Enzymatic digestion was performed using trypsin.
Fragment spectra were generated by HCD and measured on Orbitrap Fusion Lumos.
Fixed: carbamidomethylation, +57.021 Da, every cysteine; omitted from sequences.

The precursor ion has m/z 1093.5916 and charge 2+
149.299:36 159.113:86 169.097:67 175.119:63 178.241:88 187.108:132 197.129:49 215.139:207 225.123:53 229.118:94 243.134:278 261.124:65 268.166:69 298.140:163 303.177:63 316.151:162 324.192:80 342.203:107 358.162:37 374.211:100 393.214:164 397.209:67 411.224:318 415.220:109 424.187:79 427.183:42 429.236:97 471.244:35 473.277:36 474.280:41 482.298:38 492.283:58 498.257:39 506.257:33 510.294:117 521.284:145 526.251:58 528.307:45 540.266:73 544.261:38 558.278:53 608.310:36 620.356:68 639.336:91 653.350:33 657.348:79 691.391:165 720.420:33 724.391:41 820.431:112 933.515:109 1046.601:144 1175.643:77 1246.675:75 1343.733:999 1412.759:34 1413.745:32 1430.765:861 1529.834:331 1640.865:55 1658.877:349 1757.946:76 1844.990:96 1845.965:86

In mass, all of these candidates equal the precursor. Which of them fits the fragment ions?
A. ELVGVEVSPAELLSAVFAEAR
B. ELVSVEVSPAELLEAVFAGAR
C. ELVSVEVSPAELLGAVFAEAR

The answer is B, ELVSVEVSPAELLEAVFAGAR. Matched b and y fragment ions: 4 for A, 22 for B and 17 for C.

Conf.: 0.99
Peak labels: {"159.113": "internal VS-CO", "169.097": "internal PA", "175.119": "y1", "187.108": "internal VS", "215.139": "a2", "225.123": "b2-H2O", "229.118": "internal VE", "243.134": "b2", "298.140": "internal PAE", "303.177": "y3", "316.151": "internal SVE", "324.192": "b3-H2O", "342.203": "b3", "374.211": "y4", "411.224": "b4-H2O", "415.220": "internal VSVE", "429.236": "b4", "510.294": "b5-H2O", "521.284": "y5", "528.307": "b5", "620.356": "y6", "639.336": "b6-H2O", "653.350": "internal PAELLE", "657.348": "b6", "691.391": "y7", "820.431": "y8", "933.515": "y9", "1046.601": "y10", "1175.643": "y11", "1246.675": "y12", "1343.733": "y13", "1412.759": "y14-H2O", "1413.745": "y14-NH3", "1430.765": "y14", "1529.834": "y15", "1640.865": "y16-H2O", "1658.877": "y16", "1757.946": "y17", "1844.990": "y18"}